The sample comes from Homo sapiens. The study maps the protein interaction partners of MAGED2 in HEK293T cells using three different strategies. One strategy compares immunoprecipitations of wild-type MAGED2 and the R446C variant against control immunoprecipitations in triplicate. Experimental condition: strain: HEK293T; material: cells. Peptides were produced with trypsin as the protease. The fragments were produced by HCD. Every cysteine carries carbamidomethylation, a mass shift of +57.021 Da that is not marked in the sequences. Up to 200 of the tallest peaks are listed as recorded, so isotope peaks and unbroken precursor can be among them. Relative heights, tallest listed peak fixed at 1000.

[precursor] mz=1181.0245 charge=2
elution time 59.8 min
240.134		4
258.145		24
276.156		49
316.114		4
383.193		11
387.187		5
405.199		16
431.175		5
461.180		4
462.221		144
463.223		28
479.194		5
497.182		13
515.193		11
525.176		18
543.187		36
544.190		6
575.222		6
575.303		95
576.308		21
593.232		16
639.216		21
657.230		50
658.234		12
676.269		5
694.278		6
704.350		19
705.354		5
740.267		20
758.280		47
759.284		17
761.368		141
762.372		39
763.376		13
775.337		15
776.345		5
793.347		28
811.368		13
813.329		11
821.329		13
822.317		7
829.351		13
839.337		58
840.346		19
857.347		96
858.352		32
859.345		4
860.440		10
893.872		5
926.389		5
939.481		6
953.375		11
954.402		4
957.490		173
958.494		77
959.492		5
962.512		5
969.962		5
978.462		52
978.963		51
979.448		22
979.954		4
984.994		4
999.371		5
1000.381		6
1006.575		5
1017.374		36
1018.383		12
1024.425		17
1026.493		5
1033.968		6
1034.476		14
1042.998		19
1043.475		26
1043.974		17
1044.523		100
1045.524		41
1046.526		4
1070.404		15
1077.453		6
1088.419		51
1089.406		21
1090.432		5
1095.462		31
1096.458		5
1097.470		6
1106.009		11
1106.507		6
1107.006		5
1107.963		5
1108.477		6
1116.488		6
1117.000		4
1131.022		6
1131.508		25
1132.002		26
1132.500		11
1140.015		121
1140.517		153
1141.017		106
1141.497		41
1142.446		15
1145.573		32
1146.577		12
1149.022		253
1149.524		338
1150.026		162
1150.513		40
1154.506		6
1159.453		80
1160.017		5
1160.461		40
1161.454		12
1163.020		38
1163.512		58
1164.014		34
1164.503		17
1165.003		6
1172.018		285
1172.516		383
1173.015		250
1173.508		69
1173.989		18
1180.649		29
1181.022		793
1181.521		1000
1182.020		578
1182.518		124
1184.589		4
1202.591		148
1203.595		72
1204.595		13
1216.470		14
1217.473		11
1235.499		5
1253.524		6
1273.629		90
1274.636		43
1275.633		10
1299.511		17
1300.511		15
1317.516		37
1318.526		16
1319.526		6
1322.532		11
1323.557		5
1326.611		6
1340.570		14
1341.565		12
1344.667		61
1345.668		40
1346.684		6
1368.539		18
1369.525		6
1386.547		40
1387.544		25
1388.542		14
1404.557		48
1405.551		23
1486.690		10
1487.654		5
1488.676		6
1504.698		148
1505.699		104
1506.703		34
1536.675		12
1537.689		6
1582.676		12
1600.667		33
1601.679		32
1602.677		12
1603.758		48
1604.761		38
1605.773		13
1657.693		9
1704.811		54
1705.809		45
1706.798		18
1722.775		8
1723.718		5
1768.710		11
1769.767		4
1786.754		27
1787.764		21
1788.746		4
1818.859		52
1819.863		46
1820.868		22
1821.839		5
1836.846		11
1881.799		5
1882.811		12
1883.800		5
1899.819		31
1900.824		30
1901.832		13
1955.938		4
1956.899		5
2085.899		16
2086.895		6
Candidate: EM(ox)EHNTVCAAGTSPVGEIGEEK - 99%
Modifications: oxidation on M2 | Formula: C95H153N27O39S2 | Monoisotopic mass: 2360.0260 Da | Precursor error: +3.6 ppm | Share of listed intensity explained: 86% | Protein: Protein SON (SON, P18583) | Protein's organism: Homo sapiens | Precursor neutral mass: 2360.034 Da
Ions assigned:
m/z 258.145: y2-H2O
m/z 276.156: y2
m/z 316.114: GEE internal
m/z 383.193: PVGE internal
m/z 387.187: y3-H2O
m/z 405.199: y3
m/z 462.221: y4
m/z 463.223: y4 isotope
m/z 515.193: a4
m/z 525.176: b4-H2O
m/z 543.187: b4
m/z 544.190: b4 isotope
m/z 575.303: y5
m/z 576.308: y5 isotope
m/z 593.232: b5-CH4SO
m/z 639.216: b5-H2O
m/z 657.230: b5
m/z 658.234: b5 isotope
m/z 694.278: b6-CH4SO
m/z 704.350: y6
m/z 705.354: y6 isotope
m/z 740.267: b6-H2O
m/z 758.280: b6
m/z 759.284: b6 isotope
m/z 761.368: y7
m/z 762.372: y7 isotope
m/z 763.376: y7 2nd isotope
m/z 793.347: b7-CH4SO
m/z 829.351: b16^2+
m/z 839.337: b7-H2O
m/z 840.346: b7-H2O isotope
m/z 857.347: b7
m/z 858.352: b7 isotope
m/z 860.440: y8
m/z 893.872: b17^2+
m/z 939.481: y9-H2O
m/z 953.375: b8-CH4SO
m/z 957.490: y9
m/z 958.494: y9 isotope
m/z 959.492: y9 2nd isotope
m/z 978.462: y19^2+
m/z 978.963: y19^2+ isotope
m/z 999.371: b8-H2O
m/z 1000.381: b8-H2O isotope
m/z 1017.374: b8
m/z 1018.383: b8 isotope
m/z 1033.968: y20-H2O^2+
m/z 1034.476: y20-NH3^2+
m/z 1044.523: y10
m/z 1045.524: y10 isotope
m/z 1046.526: y10 2nd isotope
m/z 1070.404: b9-H2O
m/z 1088.419: b9
m/z 1107.963: b21^2+
m/z 1116.488: y21^2+
m/z 1145.573: y11
m/z 1146.577: y11 isotope
m/z 1149.022: parent-CH4SO^2+
m/z 1149.524: parent-CH4SO^2+ isotope
m/z 1150.026: parent-CH4SO^2+ 2nd isotope
m/z 1159.453: b10
m/z 1160.461: b10 isotope
m/z 1172.018: parent-H2O^2+
m/z 1172.516: parent-H2O^2+ isotope
m/z 1173.015: parent-H2O^2+ 2nd isotope
m/z 1173.508: parent-H2O^2+ 3rd isotope
m/z 1181.022: parent^2+
m/z 1181.521: parent^2+ isotope
m/z 1182.020: parent^2+ 2nd isotope
m/z 1182.518: parent^2+ 3rd isotope
m/z 1184.589: y12-H2O
m/z 1202.591: y12
m/z 1203.595: y12 isotope
m/z 1204.595: y12 2nd isotope
m/z 1216.470: b11
m/z 1217.473: b11 isotope
m/z 1253.524: b12-CH4SO
m/z 1273.629: y13
m/z 1274.636: y13 isotope
m/z 1275.633: y13 2nd isotope
m/z 1299.511: b12-H2O
m/z 1300.511: b12-H2O isotope
m/z 1317.516: b12
m/z 1318.526: b12 isotope
m/z 1319.526: b12 2nd isotope
m/z 1344.667: y14
m/z 1345.668: y14 isotope
m/z 1386.547: b13-H2O
m/z 1387.544: b13-H2O isotope
m/z 1388.542: b13-H2O 2nd isotope
m/z 1404.557: b13
m/z 1405.551: b13 isotope
m/z 1486.690: y15-H2O
m/z 1487.654: y15-NH3
m/z 1504.698: y15
m/z 1505.699: y15 isotope
m/z 1506.703: y15 2nd isotope
m/z 1536.675: b15-CH4SO
m/z 1537.689: b15-CH4SO isotope
m/z 1582.676: b15-H2O
m/z 1600.667: b15
m/z 1601.679: b15 isotope
m/z 1602.677: b15 2nd isotope
m/z 1603.758: y16
m/z 1604.761: y16 isotope
m/z 1605.773: y16 2nd isotope
m/z 1657.693: b16
m/z 1704.811: y17
m/z 1705.809: y17 isotope
m/z 1706.798: y17 2nd isotope
m/z 1768.710: b17-H2O
m/z 1786.754: b17
m/z 1787.764: b17 isotope
m/z 1818.859: y18
m/z 1819.863: y18 isotope
m/z 1820.868: y18 2nd isotope
m/z 1881.799: b18-H2O
m/z 1882.811: b18-NH3
m/z 1883.800: b18-NH3 isotope
m/z 1899.819: b18
m/z 1900.824: b18 isotope
m/z 1901.832: b18 2nd isotope
m/z 2085.899: b20
m/z 2086.895: b20 isotope